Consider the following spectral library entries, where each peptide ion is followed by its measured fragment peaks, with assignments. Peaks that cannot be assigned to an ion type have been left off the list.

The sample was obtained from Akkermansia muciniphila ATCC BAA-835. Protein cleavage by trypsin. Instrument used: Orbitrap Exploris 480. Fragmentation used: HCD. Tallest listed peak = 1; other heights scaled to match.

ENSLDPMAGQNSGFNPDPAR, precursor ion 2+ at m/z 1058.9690
<pre>
175.119 <0.116> y1
201.104 <0.062> int PM-CO
226.082 <0.113> b2-H2O
229.099 <0.081> int PM
244.092 <0.154> b2
300.137 <0.109> int PMA
313.114 <0.336> b3-H2O
316.150 <0.126> int SLD
331.124 <0.237> b3
343.208 <1.000> y3
344.129 <0.041> int DPM
381.176 <0.133> int PDPA
415.165 <0.057> int DPMA
426.198 <0.185> b4-H2O
430.192 <0.045> int NSLD
458.239 <0.050> y4
485.218 <0.079> int PMAGQ
541.224 <0.203> b5-H2O
555.288 <0.530> y5
559.235 <0.210> b5
638.279 <0.095> b6-H2O
669.334 <0.279> y6
769.318 <0.051> b7-H2O
770.848 <0.043> y15-H2O++
771.341 <0.109> y15-NH3++
779.857 <0.960> y15++
787.327 <0.095> b7
816.402 <0.071> y7
837.372 <0.060> y16++
840.349 <0.052> b8-H2O
841.340 <0.055> b8-NH3
858.364 <0.197> b8
873.421 <0.223> y8
960.453 <0.240> y9
1074.496 <0.335> y10
1185.524 <0.040> y11-NH3
1202.555 <0.141> y11
1242.554 <0.073> y12-NH3
1259.576 <0.883> y12
1313.578 <0.044> y13-NH3
1330.613 <0.581> y13
1461.654 <0.100> y14
1541.676 <0.067> y15-NH3
1558.704 <0.991> y15
1673.739 <0.218> y16
</pre>
Probability: 99%